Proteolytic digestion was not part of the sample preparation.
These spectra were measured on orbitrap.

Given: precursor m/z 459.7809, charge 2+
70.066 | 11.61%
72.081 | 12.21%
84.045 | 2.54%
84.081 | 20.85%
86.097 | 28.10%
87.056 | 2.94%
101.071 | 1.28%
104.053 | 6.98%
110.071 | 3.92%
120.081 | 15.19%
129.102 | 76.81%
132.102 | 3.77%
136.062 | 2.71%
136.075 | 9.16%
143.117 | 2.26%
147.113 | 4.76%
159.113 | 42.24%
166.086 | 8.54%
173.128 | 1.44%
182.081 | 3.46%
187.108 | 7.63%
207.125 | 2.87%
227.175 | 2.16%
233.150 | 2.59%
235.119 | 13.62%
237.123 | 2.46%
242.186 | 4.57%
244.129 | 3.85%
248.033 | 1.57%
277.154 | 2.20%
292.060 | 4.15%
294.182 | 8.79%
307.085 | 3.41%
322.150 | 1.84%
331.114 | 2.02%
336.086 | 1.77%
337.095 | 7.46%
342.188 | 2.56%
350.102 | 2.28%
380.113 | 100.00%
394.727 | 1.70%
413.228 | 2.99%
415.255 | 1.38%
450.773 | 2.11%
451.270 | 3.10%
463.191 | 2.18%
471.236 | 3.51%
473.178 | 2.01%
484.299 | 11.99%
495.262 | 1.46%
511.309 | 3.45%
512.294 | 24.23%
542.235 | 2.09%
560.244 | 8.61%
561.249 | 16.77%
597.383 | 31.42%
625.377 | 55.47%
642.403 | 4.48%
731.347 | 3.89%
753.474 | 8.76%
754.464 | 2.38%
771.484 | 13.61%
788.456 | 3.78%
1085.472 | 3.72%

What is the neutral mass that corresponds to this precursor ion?
It comes to 917.547 Da, via (m/z − 1.00728) × 2.

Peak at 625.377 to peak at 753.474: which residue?
Spacing 128.097 -> lysine (K), residue mass 128.095.

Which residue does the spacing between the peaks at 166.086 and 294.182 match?
The residue mass of lysine (K) is 128.095, which matches the gap of 128.096.

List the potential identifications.
1. GQRAVLKF	confident, 98%

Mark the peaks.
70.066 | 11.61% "?"
72.081 | 12.21% "imm(V)"
84.045 | 2.54% "imm(Q-NH3)"
84.081 | 20.85% "imm(K-NH3)"
86.097 | 28.10% "imm(L/I)"
87.056 | 2.94% "?"
101.071 | 1.28% "imm(Q)"
104.053 | 6.98% "?"
110.071 | 3.92% "?"
120.081 | 15.19% "imm(F)"
129.102 | 76.81% "?"
132.102 | 3.77% "?"
136.062 | 2.71% "?"
136.075 | 9.16% "?"
143.117 | 2.26% "?"
147.113 | 4.76% "?"
159.113 | 42.24% "?"
166.086 | 8.54% "y1"
173.128 | 1.44% "?"
182.081 | 3.46% "?"
187.108 | 7.63% "?"
207.125 | 2.87% "?"
227.175 | 2.16% "?"
233.150 | 2.59% "?"
235.119 | 13.62% "?"
237.123 | 2.46% "?"
242.186 | 4.57% "?"
244.129 | 3.85% "?"
248.033 | 1.57% "?"
277.154 | 2.20% "y2-NH3"
292.060 | 4.15% "?"
294.182 | 8.79% "y2"
307.085 | 3.41% "?"
322.150 | 1.84% "?"
331.114 | 2.02% "?"
336.086 | 1.77% "?"
337.095 | 7.46% "?"
342.188 | 2.56% "b3"
350.102 | 2.28% "?"
380.113 | 100.00% "?"
394.727 | 1.70% "?"
413.228 | 2.99% "b4"
415.255 | 1.38% "?"
450.773 | 2.11% "prec-H2O(2+)"
451.270 | 3.10% "prec-NH3(2+)"
463.191 | 2.18% "?"
471.236 | 3.51% "?"
473.178 | 2.01% "?"
484.299 | 11.99% "a5"
495.262 | 1.46% "b5-NH3"
511.309 | 3.45% "?"
512.294 | 24.23% "b5"
542.235 | 2.09% "?"
560.244 | 8.61% "?"
561.249 | 16.77% "?"
597.383 | 31.42% "a6"
625.377 | 55.47% "b6"
642.403 | 4.48% "?"
731.347 | 3.89% "?"
753.474 | 8.76% "b7"
754.464 | 2.38% "?"
771.484 | 13.61% "?"
788.456 | 3.78% "?"
1085.472 | 3.72% "?"

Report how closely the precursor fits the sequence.
+2.8 ppm, based on a calculated m/z of 459.7796.

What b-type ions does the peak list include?
b3, b4, b5, b6 and b7.